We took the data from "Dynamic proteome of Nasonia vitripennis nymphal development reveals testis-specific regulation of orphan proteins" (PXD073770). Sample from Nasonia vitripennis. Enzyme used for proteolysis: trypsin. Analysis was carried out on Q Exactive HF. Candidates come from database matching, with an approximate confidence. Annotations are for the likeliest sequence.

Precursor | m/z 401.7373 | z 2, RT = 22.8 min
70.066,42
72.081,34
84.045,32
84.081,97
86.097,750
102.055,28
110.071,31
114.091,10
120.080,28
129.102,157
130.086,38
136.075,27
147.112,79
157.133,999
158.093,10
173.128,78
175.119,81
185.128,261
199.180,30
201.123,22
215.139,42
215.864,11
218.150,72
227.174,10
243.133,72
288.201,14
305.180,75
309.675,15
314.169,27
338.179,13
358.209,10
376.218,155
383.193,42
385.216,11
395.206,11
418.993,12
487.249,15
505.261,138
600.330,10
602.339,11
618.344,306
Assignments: imm. E-H2O = 84.045, imm. K-NH3 = 84.081, imm. L/I = 86.097, imm. E = 102.055, y1-H2O = 129.102, y1-NH3 = 130.086, y1 = 147.112, a2 = 157.133, b2 = 185.128, internal-IL-CO = 199.180, y2-NH3 = 201.123, internal-LE-CO = 215.139, y2 = 218.150, internal-IL = 227.174, internal-LE = 243.133, y3 = 305.180, y6^2 = 309.675, internal-LEA = 314.169, y4-H2O = 358.209, y4 = 376.218, y5-H2O = 487.249, y5 = 505.261, y6-H2O = 600.330, y6 = 618.344
Leading candidate: AILEASAK, probability 0.99
Mods: none
Calculated mass: 801.4596 Da
Explained intensity: 88%
Cleavages seen: 6 of 7
Organism: Nasonia vitripennis